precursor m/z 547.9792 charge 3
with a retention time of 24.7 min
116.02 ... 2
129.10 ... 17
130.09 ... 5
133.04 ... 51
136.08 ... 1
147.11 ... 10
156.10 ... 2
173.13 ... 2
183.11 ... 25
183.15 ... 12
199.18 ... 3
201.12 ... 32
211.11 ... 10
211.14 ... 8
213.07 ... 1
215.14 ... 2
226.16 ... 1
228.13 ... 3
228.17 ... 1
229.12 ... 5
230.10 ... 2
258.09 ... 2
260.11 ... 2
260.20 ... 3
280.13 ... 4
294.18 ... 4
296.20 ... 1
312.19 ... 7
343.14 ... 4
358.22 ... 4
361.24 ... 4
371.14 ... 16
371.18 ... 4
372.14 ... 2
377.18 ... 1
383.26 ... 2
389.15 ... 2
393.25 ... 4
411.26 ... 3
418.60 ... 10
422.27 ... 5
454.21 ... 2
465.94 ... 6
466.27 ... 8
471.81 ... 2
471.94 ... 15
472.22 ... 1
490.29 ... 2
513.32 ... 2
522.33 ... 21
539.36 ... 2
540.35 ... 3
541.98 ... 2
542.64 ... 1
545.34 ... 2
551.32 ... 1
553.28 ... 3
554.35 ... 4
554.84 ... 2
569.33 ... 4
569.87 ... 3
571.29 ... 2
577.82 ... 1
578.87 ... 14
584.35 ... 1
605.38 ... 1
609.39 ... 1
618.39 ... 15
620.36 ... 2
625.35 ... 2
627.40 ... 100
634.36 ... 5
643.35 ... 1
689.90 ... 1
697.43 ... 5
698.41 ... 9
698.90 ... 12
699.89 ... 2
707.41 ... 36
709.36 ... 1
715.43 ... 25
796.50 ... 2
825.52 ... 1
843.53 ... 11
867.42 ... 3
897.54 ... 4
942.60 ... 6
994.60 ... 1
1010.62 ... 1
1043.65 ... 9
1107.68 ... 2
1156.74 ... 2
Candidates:
1. EVC(+57.02)PLTVKPKETIK (0.99)
Modifications: carbamidomethylation on C3 | Elemental formula: C73H128N18O22S | Theoretical neutral mass: 1640.9171 Da | Share of listed intensity explained: 78% | Cleavages seen: 11 of 13 | Precursor neutral mass: 1640.916 Da | Order taken from the database: E1-V2, P9-K10
Interpreted peaks:
y_1-H2O	129.10
y_1-NH3	130.09
imm. C(cam)	133.04
y_1	147.11
int(PL-CO)	183.15
a_2	201.12
b_2-H2O	211.11
int(PL)	211.14
int(LT)	215.14
int(KP)	226.16
int(VK)	228.17
b_2	229.12
int(C(+57.02)P-CO)	230.10
int(C(+57.02)P)	258.09
int(VC(+57.02))	260.11
y_2	260.20
int(PLT-H2O)	294.18
int(PLT)	312.19
y_6++	358.22
y_3	361.24
b_3-H2O	371.14
int(C(+57.02)PL)	371.18
b_3	389.15
int(PLTV)	411.26
y_11+++	418.60
y_7++	422.27
y_12+++	471.94
int(C(+57.02)PLT)	472.22
y_4	490.29
y_9-H2O++	513.32
y_9++	522.33
int(PLTVK)	539.36
p-H2O+++	541.98
int(PKETI)	569.33
y_10-H2O++	569.87
y_10++	578.87
y_11++	627.40
y_6-H2O	697.43
y_6-NH3	698.41
y_12-NH3++	698.90
y_12++	707.41
y_6	715.43
y_7-H2O	825.52
y_7	843.53
y_8	942.60
y_9	1043.65
y_10	1156.74

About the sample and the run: Experimental condition: run type: standard. Which fragmentation method? HCD. These are synthetic peptides, not a digest.